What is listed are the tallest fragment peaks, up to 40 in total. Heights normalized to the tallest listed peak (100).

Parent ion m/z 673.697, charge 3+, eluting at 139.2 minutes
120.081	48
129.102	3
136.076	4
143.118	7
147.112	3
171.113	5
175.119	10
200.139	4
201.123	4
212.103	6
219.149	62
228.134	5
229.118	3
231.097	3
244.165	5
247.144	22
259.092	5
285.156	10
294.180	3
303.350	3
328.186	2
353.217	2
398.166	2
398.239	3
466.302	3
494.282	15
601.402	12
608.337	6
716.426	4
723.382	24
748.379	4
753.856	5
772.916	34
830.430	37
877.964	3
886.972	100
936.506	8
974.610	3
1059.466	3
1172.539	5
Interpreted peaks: none
Top hit: unidentified

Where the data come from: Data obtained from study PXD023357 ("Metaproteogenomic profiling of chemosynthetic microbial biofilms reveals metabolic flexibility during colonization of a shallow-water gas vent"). Experimental condition: organism: microbial mat metagenome (Epsilon- and Gammaproteobacteria); material: filamentous microbial biofilm; setting: shallow-water marine gas vent, about 3 m depth; extract: total protein, Laemmli buffer and urea, in-gel trypsin digest; method: label-free nanoLC-MS/MS, C18, Q Exactive HF, data-dependent acquisition. enzyme=trypsin.